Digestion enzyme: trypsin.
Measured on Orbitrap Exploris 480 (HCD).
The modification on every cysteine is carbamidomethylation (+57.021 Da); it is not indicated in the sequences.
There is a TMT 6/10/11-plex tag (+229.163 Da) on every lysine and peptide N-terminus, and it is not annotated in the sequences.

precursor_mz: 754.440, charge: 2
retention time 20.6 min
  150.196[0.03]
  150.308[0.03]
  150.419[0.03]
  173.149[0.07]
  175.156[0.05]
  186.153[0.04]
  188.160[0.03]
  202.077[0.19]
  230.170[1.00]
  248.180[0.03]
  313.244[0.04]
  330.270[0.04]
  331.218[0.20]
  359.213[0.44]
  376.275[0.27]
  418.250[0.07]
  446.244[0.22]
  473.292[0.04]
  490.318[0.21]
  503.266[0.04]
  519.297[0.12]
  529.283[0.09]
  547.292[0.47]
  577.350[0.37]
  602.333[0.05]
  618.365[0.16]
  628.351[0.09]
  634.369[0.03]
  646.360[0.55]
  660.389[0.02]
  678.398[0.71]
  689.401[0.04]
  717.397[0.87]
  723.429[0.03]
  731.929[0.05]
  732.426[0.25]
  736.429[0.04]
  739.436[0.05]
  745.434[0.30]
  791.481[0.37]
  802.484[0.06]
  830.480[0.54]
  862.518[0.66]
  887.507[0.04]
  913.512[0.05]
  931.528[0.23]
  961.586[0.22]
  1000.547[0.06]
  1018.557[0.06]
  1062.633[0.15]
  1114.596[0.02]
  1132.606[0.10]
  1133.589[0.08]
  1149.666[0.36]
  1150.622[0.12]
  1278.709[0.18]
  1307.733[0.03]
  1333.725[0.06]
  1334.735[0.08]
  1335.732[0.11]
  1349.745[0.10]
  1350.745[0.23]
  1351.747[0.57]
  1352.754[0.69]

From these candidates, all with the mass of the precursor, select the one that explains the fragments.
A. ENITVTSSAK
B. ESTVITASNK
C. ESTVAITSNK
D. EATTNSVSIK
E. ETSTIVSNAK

Option C: ESTVAITSNK.

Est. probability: 99%
Explained peaks: 230.17 is whole tag, 331.22 is a1+, 359.21 is b1+, 376.28 is y1+, 418.25 is a2+, 446.24 is b2+, 473.29 is y2-NH3+, 490.32 is y2+, 519.30 is a3+, 529.28 is b3-H2O+, 547.29 is b3+, 577.35 is y3+, 618.37 is a4+, 628.35 is b4-H2O+, 646.36 is b4+, 660.39 is y4-H2O+, 678.40 is y4+, 689.40 is a5+, 717.40 is b5+, 745.43 is precursor-H2O++, 791.48 is y5+, 802.48 is a6+, 830.48 is b6+, 862.52 is y6+, 913.51 is b7-H2O+, 931.53 is b7+, 961.59 is y7+, 1000.55 is b8-H2O+, 1018.56 is b8+, 1062.63 is y8+, 1114.60 is b9-H2O+, 1132.61 is b9+, 1149.67 is y9+